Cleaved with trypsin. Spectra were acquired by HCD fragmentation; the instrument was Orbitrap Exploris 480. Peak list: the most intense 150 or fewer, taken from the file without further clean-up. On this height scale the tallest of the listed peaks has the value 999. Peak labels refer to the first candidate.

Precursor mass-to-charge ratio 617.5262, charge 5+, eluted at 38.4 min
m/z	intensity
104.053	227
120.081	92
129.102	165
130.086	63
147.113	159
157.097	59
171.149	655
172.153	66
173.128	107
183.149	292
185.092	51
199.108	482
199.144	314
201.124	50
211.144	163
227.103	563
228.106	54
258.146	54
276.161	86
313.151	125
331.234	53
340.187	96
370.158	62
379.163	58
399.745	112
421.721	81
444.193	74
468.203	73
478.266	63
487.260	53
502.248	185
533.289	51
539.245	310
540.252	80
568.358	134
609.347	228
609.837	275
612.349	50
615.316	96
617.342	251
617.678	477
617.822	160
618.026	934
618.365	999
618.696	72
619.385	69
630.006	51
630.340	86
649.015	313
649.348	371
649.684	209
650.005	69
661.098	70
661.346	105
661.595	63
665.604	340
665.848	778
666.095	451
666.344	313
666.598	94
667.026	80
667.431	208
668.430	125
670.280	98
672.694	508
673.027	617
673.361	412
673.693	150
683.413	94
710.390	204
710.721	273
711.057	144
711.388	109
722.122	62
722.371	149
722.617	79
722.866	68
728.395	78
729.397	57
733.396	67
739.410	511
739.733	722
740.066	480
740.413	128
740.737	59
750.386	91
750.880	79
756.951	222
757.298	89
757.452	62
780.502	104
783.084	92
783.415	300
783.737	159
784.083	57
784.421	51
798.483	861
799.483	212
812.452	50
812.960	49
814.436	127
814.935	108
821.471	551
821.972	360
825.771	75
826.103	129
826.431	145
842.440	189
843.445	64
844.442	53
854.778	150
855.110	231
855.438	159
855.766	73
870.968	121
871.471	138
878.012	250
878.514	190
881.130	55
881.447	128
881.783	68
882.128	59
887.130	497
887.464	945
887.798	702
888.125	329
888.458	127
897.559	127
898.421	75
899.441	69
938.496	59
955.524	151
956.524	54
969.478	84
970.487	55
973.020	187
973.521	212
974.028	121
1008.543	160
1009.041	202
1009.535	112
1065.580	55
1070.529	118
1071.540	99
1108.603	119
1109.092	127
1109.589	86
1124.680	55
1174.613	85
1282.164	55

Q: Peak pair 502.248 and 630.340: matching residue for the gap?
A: That is a gap of 128.092, so it matches lysine (K) (residue mass 128.095).

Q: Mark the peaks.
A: 104.053 -> immonium M, 120.081 -> immonium F, 129.102 -> y1-H2O, 130.086 -> y1-NH3, 147.113 -> y1, 171.149 -> a2, 172.153 -> a2 M+1, 199.144 -> b2, 258.146 -> y2-H2O, 276.161 -> y2, 313.151 -> internal PSGA, 444.193 -> internal PSGAM, 502.248 -> y4, 539.245 -> internal PEPSGA, 540.252 -> internal PEPSGA M+1, 612.349 -> y5-H2O, 630.006 -> y15^3, 630.340 -> y5, 649.015 -> y16^3, 649.348 -> y16^3 M+1, 649.684 -> y16^3 M+2, 672.694 -> y17^3, 673.027 -> y17^3 M+1, 673.361 -> y17^3 M+2, 673.693 -> y17^3 M+3, 710.390 -> y18^3, 710.721 -> y18^3 M+1, 711.057 -> y18^3 M+2, 711.388 -> y18^3 M+3, 739.410 -> y19^3, 750.386 -> y12^2, 783.084 -> y20^3, 814.436 -> y13^2, 814.935 -> y13^2 M+1, 825.771 -> y22^3, 826.103 -> y22^3 M+1, 826.431 -> y22^3 M+2, 854.778 -> y23^3, 855.110 -> y23^3 M+1, 855.438 -> y23^3 M+2, 855.766 -> y23^3 M+3, 870.968 -> y14^2, 871.471 -> y14^2 M+1, 887.130 -> y24^3, 887.464 -> y24^3 M+1, 887.798 -> y24^3 M+2, 888.125 -> y24^3 M+3, 973.020 -> y16^2, 973.521 -> y16^2 M+1, 974.028 -> y16^2 M+2, 1008.543 -> y17^2, 1009.041 -> y17^2 M+1, 1009.535 -> y17^2 M+2, 1108.603 -> y19^2

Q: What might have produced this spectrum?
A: VVPEPSGAMSLAGFLKQWNRGEVKPEEK
P(correct): 99%